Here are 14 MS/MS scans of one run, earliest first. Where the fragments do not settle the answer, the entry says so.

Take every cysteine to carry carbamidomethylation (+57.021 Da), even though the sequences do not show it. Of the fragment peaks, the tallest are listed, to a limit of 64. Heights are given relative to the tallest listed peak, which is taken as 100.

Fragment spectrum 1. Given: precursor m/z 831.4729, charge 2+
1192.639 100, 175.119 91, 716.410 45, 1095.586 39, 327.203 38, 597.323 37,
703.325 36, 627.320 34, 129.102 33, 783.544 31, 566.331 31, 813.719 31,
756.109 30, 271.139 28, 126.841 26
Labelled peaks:
175.12	y1
271.14	internal QAA
327.20	b3
566.33	b6
627.32	y6
1095.59	y11
1192.64	y12
Rank 1: VVQAAPPSVGKPSGNPR via the M+1 peak
Estimated probability: 80%
Lower-ranked matches: none

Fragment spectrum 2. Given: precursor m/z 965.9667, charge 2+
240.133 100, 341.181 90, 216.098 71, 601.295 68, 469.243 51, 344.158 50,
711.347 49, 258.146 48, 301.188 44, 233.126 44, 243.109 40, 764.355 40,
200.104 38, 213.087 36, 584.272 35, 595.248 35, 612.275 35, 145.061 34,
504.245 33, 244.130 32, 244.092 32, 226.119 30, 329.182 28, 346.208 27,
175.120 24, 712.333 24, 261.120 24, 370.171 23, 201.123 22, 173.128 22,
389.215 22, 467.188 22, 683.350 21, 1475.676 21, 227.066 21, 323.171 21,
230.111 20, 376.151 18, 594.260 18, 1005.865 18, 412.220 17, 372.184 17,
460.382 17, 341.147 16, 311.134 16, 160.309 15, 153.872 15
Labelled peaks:
173.13	a2
201.12	b2
216.10	internal SGA
240.13	b3-H2O
243.11	y2-H2O
244.09	y2-NH3
258.15	b3
261.12	y2
301.19	a4
329.18	b4
341.18	internal PDK
344.16	internal SGAQ
370.17	internal QPGS
372.18	y3-NH3
376.15	internal YPD
389.22	y3
469.24	internal PDKQ
504.25	y4
584.27	y5-NH3
601.30	y5
764.36	y6
Rank 1: ISGAQPGSGANQVYPDKQN
Estimated probability: 90%
Lower-ranked matches: none
Precursor mass error: +0.4 ppm; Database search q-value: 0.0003; Species: Chlamydomonas reinhardtii; Cleavage: one end was not made by the enzyme

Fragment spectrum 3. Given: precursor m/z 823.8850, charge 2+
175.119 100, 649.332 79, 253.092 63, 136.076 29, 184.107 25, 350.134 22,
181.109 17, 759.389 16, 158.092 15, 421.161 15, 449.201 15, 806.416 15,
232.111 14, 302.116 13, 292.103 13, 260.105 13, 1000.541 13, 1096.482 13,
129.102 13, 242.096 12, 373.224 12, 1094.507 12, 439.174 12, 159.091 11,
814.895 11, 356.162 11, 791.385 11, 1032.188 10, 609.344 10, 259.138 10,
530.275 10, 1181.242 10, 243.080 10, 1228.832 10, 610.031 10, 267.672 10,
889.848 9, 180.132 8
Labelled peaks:
136.08	imm(Y)
158.09	y1-NH3
159.09	imm(W)
175.12	y1
253.09	b2
302.12	internal DW
421.16	b3-H2O
439.17	b3
649.33	y5
1094.51	b9
Rank 1: HDWISDKDPYVDR via the M+1 peak
Estimated probability: 80%
Lower-ranked matches: none

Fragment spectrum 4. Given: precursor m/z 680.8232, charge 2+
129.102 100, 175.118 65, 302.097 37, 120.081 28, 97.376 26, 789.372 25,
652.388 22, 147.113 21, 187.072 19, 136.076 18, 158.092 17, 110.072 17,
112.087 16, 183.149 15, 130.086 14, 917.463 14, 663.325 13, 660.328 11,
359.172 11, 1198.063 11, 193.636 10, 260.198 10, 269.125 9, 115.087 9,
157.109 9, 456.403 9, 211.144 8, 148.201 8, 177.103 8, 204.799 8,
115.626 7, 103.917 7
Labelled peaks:
112.09	imm(R-NH3)
157.11	y1-H2O
158.09	y1-NH3
175.12	y1
187.07	b2
302.10	b3
660.33	y5
789.37	y6
917.46	y7
Rank 1: ADDAAKEEEVQR
Estimated probability: 99%
Lower-ranked matches: none
Precursor mass error: +3.8 ppm; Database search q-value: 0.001; Species: Chlamydomonas reinhardtii; Cleavage: one end was not made by the enzyme

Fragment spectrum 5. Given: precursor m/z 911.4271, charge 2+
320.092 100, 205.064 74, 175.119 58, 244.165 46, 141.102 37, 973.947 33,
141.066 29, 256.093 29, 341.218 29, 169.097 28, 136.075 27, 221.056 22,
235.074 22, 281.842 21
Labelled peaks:
136.08	imm(Y)
141.07	b2-CH4SO
141.10	internal PA-CO
169.10	internal PA
205.06	b2
244.17	y2
256.09	b3-CH4SO
320.09	b3
341.22	y3
Rank 1: GM(ox)DLPATSYVEHYPPK via the M+1 peak
Estimated probability: 55%
Lower-ranked matches: none

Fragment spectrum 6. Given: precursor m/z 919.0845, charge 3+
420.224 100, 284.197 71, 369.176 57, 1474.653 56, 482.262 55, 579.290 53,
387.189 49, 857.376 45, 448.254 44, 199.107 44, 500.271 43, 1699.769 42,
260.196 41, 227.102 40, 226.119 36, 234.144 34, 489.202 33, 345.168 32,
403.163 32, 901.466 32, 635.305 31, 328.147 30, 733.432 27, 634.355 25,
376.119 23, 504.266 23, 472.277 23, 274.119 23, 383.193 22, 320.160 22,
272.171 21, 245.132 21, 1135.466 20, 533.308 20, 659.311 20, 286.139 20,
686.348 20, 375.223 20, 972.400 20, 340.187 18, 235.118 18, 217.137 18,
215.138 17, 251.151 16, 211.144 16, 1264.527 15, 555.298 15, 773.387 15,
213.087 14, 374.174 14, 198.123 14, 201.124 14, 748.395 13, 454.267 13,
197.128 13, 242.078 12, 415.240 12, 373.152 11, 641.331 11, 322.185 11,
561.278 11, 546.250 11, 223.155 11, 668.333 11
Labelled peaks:
226.12	y3^2+
242.08	b3-H2O
561.28	y4-H2O
579.29	y4
857.38	y6
972.40	y7
1135.47	y8
1264.53	y9
1474.65	y11
1699.77	y13
Rank 1: GSDPETFALHPQPLEYDYDQFER via the M+1 peak
Estimated probability: 90%
Lower-ranked matches: none
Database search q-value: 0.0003; Species: Chlamydomonas reinhardtii

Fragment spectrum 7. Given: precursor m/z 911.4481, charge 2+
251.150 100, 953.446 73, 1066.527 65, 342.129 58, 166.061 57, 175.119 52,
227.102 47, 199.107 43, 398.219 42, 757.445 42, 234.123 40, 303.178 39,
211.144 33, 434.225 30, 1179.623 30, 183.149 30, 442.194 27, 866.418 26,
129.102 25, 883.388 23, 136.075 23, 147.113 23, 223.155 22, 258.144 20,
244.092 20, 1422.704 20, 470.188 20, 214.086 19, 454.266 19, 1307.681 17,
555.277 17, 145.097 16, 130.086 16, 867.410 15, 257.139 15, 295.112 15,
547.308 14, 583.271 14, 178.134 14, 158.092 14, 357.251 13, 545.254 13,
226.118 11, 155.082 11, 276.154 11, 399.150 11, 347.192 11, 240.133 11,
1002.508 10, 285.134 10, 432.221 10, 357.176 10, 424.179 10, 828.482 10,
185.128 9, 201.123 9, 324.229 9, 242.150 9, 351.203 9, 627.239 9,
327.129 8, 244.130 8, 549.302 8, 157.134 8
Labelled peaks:
145.10	a2
155.08	b2-H2O
158.09	y1-NH3
175.12	y1
240.13	internal ISG-H2O
242.15	a3
244.09	internal DGA
258.14	internal ISG
303.18	y3
342.13	internal PED
357.18	internal DGAL
399.15	internal PEDG
432.22	y4
470.19	internal PEDGA
583.27	internal PEDGAL
866.42	y8
953.45	y9
1066.53	y10
1179.62	y11
1307.68	y13
1422.70	y14
Rank 1: TAPEDGALISGMFVEGAR via the M+1 peak
Estimated probability: 99%
Lower-ranked matches: none
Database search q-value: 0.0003; Species: Chlamydomonas reinhardtii

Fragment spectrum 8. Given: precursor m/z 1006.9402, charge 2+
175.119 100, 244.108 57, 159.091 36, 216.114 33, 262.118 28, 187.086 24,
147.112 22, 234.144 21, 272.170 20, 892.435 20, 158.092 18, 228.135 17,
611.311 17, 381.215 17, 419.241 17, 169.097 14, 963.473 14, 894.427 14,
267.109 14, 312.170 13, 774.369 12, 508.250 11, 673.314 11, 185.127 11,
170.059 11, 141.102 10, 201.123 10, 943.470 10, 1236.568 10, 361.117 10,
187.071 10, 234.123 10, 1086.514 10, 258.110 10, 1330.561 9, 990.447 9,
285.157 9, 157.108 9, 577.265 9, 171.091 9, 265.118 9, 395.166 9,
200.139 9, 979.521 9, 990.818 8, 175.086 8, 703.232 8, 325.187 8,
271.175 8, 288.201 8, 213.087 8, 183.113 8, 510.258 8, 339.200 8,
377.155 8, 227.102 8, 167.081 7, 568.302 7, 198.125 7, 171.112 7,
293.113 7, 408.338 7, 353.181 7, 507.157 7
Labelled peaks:
147.11	y1
159.09	imm(W)
216.11	a2
234.14	y2
244.11	b2
258.11	internal GEA
381.22	y3
510.26	y4
673.31	y5
774.37	y6
Rank 1: GWFN(deam)LGEASM(ox)ETYEFSK
Estimated probability: 60%
Lower-ranked matches: GWFNLGEASM(ox)ETYEFSK via the M+1 peak 30%
Species: Chlamydomonas reinhardtii

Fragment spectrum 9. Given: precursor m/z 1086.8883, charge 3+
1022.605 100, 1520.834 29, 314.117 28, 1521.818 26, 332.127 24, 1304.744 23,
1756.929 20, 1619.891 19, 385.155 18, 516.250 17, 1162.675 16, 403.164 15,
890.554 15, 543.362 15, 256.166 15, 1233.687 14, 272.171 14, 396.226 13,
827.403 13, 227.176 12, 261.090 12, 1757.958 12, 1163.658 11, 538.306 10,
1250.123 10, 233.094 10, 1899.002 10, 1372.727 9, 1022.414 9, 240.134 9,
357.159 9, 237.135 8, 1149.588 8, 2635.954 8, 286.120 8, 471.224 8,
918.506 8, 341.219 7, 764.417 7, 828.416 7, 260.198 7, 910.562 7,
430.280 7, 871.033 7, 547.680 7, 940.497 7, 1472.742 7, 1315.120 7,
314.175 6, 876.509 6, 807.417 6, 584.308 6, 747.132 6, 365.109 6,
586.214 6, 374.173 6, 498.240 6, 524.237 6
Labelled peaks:
227.18	internal LL
233.09	a2
237.14	internal HV
256.17	internal AAL
261.09	b2
286.12	internal PGM
314.12	b3-H2O
332.13	b3
357.16	internal PGMA
385.16	b4-H2O
403.16	b4
430.28	y4
498.24	b5-H2O
516.25	b5
543.36	y5
890.55	y8
1149.59	y24^2+
1162.68	y11
1233.69	y12
1304.74	y13
1520.83	y15
1619.89	y16
1756.93	y17
1899.00	y19
Rank 1: EMAALLMAEGGPGMAAHVTDAAGNTPLHLAALR via the M+1 peak
Estimated probability: 90%
Lower-ranked matches: none
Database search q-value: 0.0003; Species: Chlamydomonas reinhardtii

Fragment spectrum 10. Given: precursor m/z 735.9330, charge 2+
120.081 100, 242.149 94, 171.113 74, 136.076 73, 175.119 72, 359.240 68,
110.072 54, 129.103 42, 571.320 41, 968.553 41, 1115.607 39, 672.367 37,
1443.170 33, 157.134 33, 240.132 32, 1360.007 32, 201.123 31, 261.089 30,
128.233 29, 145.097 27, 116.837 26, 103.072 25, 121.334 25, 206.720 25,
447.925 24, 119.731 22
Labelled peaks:
120.08	imm(F)
171.11	b2
175.12	y1
242.15	b3
359.24	y3
571.32	y5
968.55	y9
Rank 1: LGAIFNALVPDALR via the M+1 peak
Estimated probability: 99%
Lower-ranked matches: none
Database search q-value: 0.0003; Species: Chlamydomonas reinhardtii

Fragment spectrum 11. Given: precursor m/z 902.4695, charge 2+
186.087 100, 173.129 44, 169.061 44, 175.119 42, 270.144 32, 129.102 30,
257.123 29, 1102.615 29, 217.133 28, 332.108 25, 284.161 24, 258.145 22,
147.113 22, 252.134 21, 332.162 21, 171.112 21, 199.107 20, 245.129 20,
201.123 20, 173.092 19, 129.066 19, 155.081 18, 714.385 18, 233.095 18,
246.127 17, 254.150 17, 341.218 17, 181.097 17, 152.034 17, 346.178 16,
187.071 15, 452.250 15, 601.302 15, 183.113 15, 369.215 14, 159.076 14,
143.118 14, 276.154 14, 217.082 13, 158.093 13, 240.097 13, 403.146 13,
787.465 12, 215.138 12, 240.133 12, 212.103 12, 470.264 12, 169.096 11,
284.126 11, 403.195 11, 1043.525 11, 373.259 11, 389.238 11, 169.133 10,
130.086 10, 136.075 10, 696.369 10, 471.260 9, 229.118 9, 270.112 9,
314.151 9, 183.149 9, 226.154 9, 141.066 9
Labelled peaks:
129.10	y1-H2O
130.09	y1-NH3
147.11	y1
158.09	a2
169.06	b2-NH3
186.09	b2
240.10	b3-NH3
252.13	internal PTA-H2O
257.12	b3
258.15	y2-H2O
270.14	internal PTA
276.15	y2
314.15	internal VTM-H2O
332.11	internal TDD
332.16	internal VTM
346.18	internal TML
389.24	y3
403.15	internal ATDD
601.30	internal PTAVTM
1102.62	y10
Rank 1: GQATDDLPTAVTMLLEK via the M+1 peak
Estimated probability: 85%
Lower-ranked matches: none
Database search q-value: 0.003; Species: Chlamydomonas reinhardtii

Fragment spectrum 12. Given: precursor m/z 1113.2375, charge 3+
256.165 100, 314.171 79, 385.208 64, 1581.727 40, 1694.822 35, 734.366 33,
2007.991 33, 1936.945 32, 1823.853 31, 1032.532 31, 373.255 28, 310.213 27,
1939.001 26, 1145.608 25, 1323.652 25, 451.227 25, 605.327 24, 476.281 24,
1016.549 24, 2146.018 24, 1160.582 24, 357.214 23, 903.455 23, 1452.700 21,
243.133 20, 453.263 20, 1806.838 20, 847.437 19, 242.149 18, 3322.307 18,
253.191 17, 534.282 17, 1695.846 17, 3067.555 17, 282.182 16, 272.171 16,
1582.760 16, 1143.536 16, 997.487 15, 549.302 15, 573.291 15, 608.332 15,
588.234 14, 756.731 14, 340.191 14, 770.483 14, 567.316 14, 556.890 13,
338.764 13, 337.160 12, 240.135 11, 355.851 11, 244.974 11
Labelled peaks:
242.15	internal LQ
243.13	internal EL
256.17	b3
310.21	internal LPV
314.17	internal LAE
337.16	internal QHA
357.21	a4
385.21	b4
451.23	y8-NH3^2+
476.28	y4
567.32	internal PVLQE
605.33	y5
734.37	y6
847.44	y7
1032.53	y9
1160.58	y10
1323.65	y11
1452.70	y12
1581.73	y13
1694.82	y14
1806.84	y15-NH3
1823.85	y15
1936.95	y16
2007.99	y17
Rank 1: ALAELPVLQEQHALEIEEYQNAIEETVTR via the M+1 peak
Estimated probability: 80%
Lower-ranked matches: ALAELPVLQEQ(deam)HALEIEEYQNAIEETVTR 10%; ALAELPVLQ(deam)EQHALEIEEYQNAIEETVTR 10%
Species: Chlamydomonas reinhardtii

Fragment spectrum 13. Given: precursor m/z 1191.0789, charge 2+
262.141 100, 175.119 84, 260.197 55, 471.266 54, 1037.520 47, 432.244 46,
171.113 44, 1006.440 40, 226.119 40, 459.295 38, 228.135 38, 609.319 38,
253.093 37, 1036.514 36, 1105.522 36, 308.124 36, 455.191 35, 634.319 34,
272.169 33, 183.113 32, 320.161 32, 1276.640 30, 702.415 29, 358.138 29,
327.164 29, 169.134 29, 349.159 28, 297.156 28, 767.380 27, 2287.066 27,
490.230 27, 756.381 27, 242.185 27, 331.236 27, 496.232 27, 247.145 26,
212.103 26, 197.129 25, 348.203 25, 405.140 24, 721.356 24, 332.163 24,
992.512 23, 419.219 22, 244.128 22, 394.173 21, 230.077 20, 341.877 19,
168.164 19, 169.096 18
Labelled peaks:
260.20	y2
331.24	y3
358.14	b4
455.19	b5
459.30	y4
702.42	y7
1006.44	b9
1105.52	b10
1276.64	y12
Rank 1: GADNPLHDWVSDSVWGSVQALK
Estimated probability: 90%
Lower-ranked matches: none
Precursor mass error: -0.6 ppm; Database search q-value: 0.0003; Cleavage: one end was not made by the enzyme

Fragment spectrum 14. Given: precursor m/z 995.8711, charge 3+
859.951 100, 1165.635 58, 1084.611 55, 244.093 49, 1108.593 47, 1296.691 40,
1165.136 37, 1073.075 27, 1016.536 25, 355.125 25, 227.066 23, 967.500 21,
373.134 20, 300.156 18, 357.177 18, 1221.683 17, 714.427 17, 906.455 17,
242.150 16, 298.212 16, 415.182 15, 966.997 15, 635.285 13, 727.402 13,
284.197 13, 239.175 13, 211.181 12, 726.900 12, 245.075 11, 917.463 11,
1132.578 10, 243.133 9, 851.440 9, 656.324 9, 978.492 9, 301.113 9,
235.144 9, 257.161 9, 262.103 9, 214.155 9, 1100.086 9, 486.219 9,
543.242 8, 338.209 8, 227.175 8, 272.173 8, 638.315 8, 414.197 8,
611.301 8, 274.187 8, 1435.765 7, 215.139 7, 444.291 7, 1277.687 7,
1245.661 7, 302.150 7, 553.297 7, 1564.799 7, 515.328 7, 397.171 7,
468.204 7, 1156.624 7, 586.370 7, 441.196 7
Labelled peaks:
214.16	internal QL-CO
215.14	internal LE-CO
227.07	internal ED-H2O
227.18	internal LL
242.15	internal QL
243.13	internal LE
244.09	internal DQ
245.08	internal ED
257.16	y2-NH3
274.19	y2
284.20	internal ALV
298.21	internal LLA
300.16	b3
355.13	internal EDQ-H2O
357.18	internal DQL
373.13	internal EDQ
397.17	b4-H2O
415.18	b4
444.29	y4
486.22	internal LEDQ
515.33	y5
543.24	b5
586.37	y6
638.32	b6-H2O
656.32	b6
714.43	y7
726.90	y13^2+
727.40	y13^2+ M+1
851.44	y15-NH3^2+
859.95	y15^2+
917.46	y16^2+
967.00	y17^2+
967.50	y17^2+ M+1
1016.54	y18^2+
1073.08	y19^2+
1084.61	y10
1100.09	y20-NH3^2+
1108.59	y20^2+
1156.62	y21-NH3^2+
1165.14	y21^2+
1165.64	y21^2+ M+1
1221.68	y22^2+
1296.69	y12
1435.77	y13-NH3
1564.80	y14-NH3
Rank 1: GLEDQLLALVVDHERPDLQEQAAGLVR via the M+1 peak
Estimated probability: 99%
Lower-ranked matches: none
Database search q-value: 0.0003

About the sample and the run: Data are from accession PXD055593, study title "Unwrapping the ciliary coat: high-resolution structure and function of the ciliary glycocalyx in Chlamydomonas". Source species: Chlamydomonas reinhardtii. The study characterises the ciliary glycocalyx of Chlamydomonas reinhardtii, whose main component is the mucin-like glycoprotein FMG1B, using cryo-EM, cryo-ET and proteomics, and compares wild type with fmg1b and fmg1a-fmg1b mutants. The runs deposited here are in-source CID LC-MS/MS analyses of isolated cilia from the wild-type strain, used to identify N-glycosites of FMG1B. Conditions of this sample: strain: M32; genotype: wild type; material: isolated cilia. Proteins were digested with trypsin. The spectra come from Q Exactive HF, and fragmentation was by HCD.